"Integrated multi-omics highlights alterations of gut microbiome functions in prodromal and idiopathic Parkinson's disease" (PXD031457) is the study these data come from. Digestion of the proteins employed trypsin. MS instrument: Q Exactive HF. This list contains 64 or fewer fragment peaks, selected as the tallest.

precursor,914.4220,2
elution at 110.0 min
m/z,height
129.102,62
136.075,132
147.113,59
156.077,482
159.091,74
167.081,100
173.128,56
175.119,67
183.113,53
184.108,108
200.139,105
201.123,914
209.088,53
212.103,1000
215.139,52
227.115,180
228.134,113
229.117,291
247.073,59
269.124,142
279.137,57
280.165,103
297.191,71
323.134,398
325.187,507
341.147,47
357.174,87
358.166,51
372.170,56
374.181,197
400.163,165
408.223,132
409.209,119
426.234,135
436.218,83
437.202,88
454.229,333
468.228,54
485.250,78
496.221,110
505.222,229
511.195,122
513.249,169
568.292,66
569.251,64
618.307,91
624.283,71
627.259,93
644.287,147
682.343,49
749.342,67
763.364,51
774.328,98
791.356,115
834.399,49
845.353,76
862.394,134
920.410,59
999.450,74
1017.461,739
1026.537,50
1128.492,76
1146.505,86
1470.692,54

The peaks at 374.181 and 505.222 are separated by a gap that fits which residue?
A difference of 131.041 is observed; it matches methionine (M), residue mass 131.040.

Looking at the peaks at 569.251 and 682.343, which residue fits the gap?
Delta = 113.092; match: leucine or isoleucine (L/I) (residue mass 113.084).

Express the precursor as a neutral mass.
1826.829 Da, found by subtracting 1.00728 from the m/z and multiplying the difference by 2.

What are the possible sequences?
DIEPNLEPGNMLMFAH, 99%

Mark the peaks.
156.08 -> y1 | 201.12 -> a2 | 227.12 -> y2 | 229.12 -> b2 | 269.12 -> internal PGN | 323.13 -> internal EPN-H2O | 325.19 -> internal PNL | 341.15 -> internal EPN | 357.17 -> internal NLE | 358.17 -> b3 | 374.18 -> y3 | 400.16 -> internal PGNM | 437.20 -> b4-H2O | 454.23 -> internal IEPN | 505.22 -> y4 | 513.25 -> internal PGNML | 569.25 -> b5 | 618.31 -> y5 | 644.29 -> internal PGNMLM | 682.34 -> b6 | 749.34 -> y6 | 791.36 -> y14-H2O++ | 920.41 -> y8 | 1017.46 -> y9 | 1128.49 -> y10-H2O | 1146.51 -> y10 | 1470.69 -> y13

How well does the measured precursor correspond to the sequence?
Compared with the calculated m/z (914.4238), the error amounts to -2.0 ppm.

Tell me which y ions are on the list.
y1, y2, y3, y4, y5, y6, y8, y9, y10 and y13.

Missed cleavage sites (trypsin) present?
There are none.

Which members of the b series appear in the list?
b2, b3, b5 and b6.